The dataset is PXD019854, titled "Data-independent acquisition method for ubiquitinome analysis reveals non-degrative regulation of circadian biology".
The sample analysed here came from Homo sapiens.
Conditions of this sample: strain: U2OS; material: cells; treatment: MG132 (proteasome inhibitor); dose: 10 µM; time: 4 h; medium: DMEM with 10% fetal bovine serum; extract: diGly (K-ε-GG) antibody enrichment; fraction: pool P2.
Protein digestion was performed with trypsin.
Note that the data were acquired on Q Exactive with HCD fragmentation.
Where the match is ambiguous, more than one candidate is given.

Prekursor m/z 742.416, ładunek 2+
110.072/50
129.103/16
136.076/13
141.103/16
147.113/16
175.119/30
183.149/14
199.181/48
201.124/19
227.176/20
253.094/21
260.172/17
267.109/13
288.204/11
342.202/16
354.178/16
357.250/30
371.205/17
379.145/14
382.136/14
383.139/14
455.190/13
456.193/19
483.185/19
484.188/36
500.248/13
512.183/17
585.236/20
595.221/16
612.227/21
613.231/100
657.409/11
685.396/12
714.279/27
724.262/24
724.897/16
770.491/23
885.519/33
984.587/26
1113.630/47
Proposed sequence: K[GG]QEVDLQQLIR, 99%
Modifications: a diglycine remnant of ubiquitin on K1
Calculated monoisotopic mass: 1482.8154 Da
Share of listed intensity explained: 25%
Bonds covered: 7 of 10
Organism: Homo sapiens
Peak identities:
110.072/50 n/a
129.103/16 n/a
136.076/13 n/a
141.103/16 n/a
147.113/16 n/a
175.119/30 y1
183.149/14 n/a
199.181/48 n/a
201.124/19 n/a
227.176/20 n/a
253.094/21 n/a
260.172/17 n/a
267.109/13 n/a
288.204/11 y2
342.202/16 n/a
354.178/16 b2-NH3
357.250/30 n/a
371.205/17 b2
379.145/14 n/a
382.136/14 n/a
383.139/14 n/a
455.190/13 n/a
456.193/19 n/a
483.185/19 n/a
484.188/36 n/a
500.248/13 b3
512.183/17 n/a
585.236/20 n/a
595.221/16 n/a
612.227/21 n/a
613.231/100 n/a
657.409/11 y5
685.396/12 n/a
714.279/27 n/a
724.262/24 n/a
724.897/16 n/a
770.491/23 y6
885.519/33 y7
984.587/26 y8
1113.630/47 y9